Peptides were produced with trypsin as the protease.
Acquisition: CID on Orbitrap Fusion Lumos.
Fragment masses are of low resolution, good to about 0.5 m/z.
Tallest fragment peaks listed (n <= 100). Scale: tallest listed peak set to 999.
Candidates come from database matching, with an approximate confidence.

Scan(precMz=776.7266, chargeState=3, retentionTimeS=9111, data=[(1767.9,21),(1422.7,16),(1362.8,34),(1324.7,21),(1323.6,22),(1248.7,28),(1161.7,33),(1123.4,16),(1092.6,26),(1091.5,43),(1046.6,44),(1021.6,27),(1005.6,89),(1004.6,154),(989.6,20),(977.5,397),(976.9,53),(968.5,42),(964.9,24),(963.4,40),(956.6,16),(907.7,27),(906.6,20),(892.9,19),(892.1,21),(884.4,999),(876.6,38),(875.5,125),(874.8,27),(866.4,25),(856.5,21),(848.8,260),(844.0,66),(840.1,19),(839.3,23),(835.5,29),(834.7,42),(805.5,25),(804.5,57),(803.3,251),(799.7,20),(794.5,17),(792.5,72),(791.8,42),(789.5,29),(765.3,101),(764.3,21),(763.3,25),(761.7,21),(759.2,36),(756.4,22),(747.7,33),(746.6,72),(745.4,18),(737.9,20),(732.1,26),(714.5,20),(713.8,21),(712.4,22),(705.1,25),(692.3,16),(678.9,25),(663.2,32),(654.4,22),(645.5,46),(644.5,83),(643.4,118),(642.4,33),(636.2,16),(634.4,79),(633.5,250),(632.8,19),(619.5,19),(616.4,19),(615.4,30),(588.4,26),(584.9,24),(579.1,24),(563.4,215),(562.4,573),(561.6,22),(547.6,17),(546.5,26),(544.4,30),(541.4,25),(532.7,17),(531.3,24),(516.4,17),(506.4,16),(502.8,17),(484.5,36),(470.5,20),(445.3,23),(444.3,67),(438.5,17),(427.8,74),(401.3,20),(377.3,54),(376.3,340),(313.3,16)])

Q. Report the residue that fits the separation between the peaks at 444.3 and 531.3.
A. The gap amounts to 87.0; the matching residue is serine (S) at residue mass 87.0.

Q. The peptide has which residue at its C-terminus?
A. Lysine [K].

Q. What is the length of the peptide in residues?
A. Its length is 16 residues.

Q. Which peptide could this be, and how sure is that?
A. (+229.16)-TISLC(+57.02)AESTDDC(+57.02)LAWK(+229.16), 99%

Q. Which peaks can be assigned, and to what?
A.
- y1, 376.3
- y1 iso1, 377.3
- b2, 444.3
- b2 iso1, 445.3
- b3, 531.3
- y2-H2O, 544.4
- b8++, 546.5
- y2, 562.4
- y2 iso1, 563.4
- y3-H2O, 615.4
- y3, 633.5
- y3 iso1, 634.4
- y4, 746.6
- y4 iso1, 747.7
- b13++, 848.8
- b6, 875.5
- b6 iso1, 876.6
- b14++, 884.4
- b7, 1004.6
- b7 iso1, 1005.6
- y6, 1021.6
- b8, 1091.5
- b8 iso1, 1092.6
- b11, 1422.7

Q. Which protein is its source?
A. Pleckstrin homology domain-containing family B member 2 (PLEKHB2, Q96CS7), residues 86 to 101.

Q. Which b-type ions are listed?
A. b2, b3, b6, b7, b8, b11, b13 and b14.